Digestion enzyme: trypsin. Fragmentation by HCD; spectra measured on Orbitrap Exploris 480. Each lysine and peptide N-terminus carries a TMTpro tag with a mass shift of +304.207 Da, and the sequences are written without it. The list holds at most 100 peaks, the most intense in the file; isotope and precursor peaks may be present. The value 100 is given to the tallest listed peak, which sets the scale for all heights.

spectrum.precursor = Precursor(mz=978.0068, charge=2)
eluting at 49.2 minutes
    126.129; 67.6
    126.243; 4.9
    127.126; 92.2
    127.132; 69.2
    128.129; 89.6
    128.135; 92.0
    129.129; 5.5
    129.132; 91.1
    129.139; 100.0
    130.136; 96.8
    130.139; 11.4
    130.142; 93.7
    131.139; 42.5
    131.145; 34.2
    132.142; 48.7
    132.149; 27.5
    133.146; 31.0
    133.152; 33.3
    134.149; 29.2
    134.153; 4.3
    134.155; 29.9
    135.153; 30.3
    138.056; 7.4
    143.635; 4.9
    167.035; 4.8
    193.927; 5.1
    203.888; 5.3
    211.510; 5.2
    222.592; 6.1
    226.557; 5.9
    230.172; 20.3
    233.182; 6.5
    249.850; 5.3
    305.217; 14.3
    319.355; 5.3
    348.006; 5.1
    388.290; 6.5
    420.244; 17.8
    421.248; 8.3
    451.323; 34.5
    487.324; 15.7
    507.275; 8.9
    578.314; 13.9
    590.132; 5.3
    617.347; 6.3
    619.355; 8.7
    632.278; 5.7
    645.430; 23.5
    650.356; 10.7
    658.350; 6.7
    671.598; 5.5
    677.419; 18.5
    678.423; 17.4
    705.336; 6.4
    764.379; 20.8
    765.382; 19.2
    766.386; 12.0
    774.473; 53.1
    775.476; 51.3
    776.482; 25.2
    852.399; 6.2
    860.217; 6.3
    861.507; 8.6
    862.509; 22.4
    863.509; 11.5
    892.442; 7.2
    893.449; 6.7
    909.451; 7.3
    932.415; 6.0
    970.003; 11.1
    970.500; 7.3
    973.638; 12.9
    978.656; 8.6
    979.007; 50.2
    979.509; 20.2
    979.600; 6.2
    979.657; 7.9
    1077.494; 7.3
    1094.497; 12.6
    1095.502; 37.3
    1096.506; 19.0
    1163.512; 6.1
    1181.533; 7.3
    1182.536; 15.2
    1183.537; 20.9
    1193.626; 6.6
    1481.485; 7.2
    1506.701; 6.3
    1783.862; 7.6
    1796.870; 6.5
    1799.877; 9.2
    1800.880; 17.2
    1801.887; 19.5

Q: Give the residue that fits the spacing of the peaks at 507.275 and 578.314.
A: The interval measures 71.039 and matches alanine (A), residue mass 71.037.

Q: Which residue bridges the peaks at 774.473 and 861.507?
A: Here the gap is 87.034, a match for serine (S) with its residue mass of 87.032.

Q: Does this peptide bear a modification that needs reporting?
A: The answer is no.

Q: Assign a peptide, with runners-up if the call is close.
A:
- DSAADQSDSPPEK, 99%

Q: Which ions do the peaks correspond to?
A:
451.323: y1
677.419: y3
774.473: y4
861.507: y5
420.244: b1
507.275: b2
578.314: b3
764.379: b5
892.442: b6
1094.497: b8
1181.533: b9
1163.512: b9-H2O
305.217: intact tag
126.129: reporter ion
127.126: reporter ion
127.132: reporter ion
128.129: reporter ion
128.135: reporter ion
129.129: reporter ion
129.132: reporter ion
129.139: reporter ion
130.136: reporter ion
130.139: reporter ion
130.142: reporter ion
131.139: reporter ion
131.145: reporter ion
132.142: reporter ion
132.149: reporter ion
133.146: reporter ion
133.152: reporter ion
134.149: reporter ion
134.153: reporter ion
134.155: reporter ion
135.153: reporter ion
421.248: b1 13C
765.382: b5 13C
766.386: b5 13C2
775.476: y4 13C
776.482: y4 13C2
893.449: b6 13C

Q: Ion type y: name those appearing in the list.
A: y1, y3, y4 and y5.

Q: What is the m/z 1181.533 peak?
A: For m/z 1181.533, the assignment is b9: the first 9 residues (DSAADQSDS), charge 1+.

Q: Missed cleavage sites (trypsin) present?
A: No missed sites.

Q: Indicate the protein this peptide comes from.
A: Opioid growth factor receptor-like protein 1 (Ogfrl1, Q8VE52), residues 398 to 410.